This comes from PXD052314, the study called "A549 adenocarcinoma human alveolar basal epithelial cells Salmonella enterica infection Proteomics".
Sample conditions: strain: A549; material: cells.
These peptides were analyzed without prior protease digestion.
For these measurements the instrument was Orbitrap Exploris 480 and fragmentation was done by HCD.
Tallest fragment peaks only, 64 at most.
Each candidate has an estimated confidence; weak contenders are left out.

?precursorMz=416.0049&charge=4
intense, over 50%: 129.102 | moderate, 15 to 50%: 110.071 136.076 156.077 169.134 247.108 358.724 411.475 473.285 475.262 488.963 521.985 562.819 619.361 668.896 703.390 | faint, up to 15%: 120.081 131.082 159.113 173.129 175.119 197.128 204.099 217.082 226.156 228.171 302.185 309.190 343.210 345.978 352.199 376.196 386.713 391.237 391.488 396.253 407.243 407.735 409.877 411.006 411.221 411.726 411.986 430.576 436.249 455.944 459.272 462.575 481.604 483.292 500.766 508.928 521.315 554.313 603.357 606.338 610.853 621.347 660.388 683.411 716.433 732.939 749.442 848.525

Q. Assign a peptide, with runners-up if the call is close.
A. {"PVKVIHRDLKSRNV": "almost certain, 99%"}

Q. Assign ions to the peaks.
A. 110.07 immonium H; 169.13 a2+; 197.13 b2+; 228.17 int. VK; 302.19 y5++; 358.72 y6++; 396.25 b10+++; 473.29 b8++; 475.26 y4+; 488.96 y12+++; 521.32 b9-NH3++; 521.99 y13+++; 562.82 y9++; 603.36 y5+; 610.85 y10-NH3++; 619.36 y10++; 660.39 y11-NH3++; 668.90 y11++; 716.43 y6+; 732.94 y12++

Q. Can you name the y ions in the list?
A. y4, y5, y6, y9, y10, y11, y12 and y13.

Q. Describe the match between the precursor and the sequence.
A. The calculated m/z comes out at 416.0047, for an error of +0.5 ppm.